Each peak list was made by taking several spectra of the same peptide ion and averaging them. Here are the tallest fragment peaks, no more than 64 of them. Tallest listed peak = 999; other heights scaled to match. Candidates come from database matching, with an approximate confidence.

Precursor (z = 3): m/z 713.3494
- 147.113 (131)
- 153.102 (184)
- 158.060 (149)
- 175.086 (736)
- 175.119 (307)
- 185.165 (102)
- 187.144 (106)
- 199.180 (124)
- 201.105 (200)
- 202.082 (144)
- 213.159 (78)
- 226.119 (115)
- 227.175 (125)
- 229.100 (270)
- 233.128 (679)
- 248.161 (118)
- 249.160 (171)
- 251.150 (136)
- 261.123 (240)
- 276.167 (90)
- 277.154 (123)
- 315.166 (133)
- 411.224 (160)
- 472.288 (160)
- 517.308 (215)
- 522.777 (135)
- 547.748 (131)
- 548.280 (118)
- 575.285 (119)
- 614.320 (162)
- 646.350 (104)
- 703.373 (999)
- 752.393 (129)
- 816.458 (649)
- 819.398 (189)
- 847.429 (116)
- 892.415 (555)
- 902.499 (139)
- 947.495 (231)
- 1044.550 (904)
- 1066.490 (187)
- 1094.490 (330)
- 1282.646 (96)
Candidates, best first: {"YDRETLNW[+15.9949]PMIGEQLTR": "secure, 99%"}
Explained intensity: 53% | Bonds covered: 9 of 16 | Order taken from the database: Y1-N7, Q14-L15
Interpreted peaks:
175.119  y(1)+
201.105  int PM-CO
229.100  int PM
276.167  y(2)+
315.166  y(5)-NH3++
517.308  y(4)+
522.777  y(9)++
547.748  b(8)++
646.350  y(5)+
703.373  y(6)+
816.458  y(7)+
892.415  b(7)+
947.495  y(8)+
1044.550  y(9)+
1066.490  a(8)+
1094.490  b(8)+

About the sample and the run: The sample was obtained from Escherichia coli. The data were collected using HCD fragmentation.